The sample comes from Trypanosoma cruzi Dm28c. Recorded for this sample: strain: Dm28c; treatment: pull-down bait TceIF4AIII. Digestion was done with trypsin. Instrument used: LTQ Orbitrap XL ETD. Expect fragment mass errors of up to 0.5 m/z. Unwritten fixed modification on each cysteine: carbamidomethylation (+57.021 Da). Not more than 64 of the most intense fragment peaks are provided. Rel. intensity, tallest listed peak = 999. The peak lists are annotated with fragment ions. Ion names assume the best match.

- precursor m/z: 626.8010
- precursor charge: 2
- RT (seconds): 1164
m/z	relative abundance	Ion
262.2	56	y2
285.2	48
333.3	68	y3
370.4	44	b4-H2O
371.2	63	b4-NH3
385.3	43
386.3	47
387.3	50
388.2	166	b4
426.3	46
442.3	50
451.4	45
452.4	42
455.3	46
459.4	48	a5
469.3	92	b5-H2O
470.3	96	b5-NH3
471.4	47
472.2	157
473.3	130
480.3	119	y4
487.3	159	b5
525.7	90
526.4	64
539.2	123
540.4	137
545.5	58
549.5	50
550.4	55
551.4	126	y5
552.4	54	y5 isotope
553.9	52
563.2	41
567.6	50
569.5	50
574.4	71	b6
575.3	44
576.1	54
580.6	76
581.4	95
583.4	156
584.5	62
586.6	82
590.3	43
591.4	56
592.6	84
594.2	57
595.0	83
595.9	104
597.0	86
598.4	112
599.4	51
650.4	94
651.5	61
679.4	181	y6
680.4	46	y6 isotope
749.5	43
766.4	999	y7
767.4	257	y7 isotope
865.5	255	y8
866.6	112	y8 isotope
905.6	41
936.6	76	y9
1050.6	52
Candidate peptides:
  TTNAVSQAM(ox)ASR 0.99
Chemical formula: C48H85N17O20S; Precursor mass error: -0.2 ppm; Intensity explained: 50%; From protein: Uncharacterized protein (TCDM_04147, V5BRN5); Organism: Trypanosoma cruzi; Observed mass: 1251.587 Da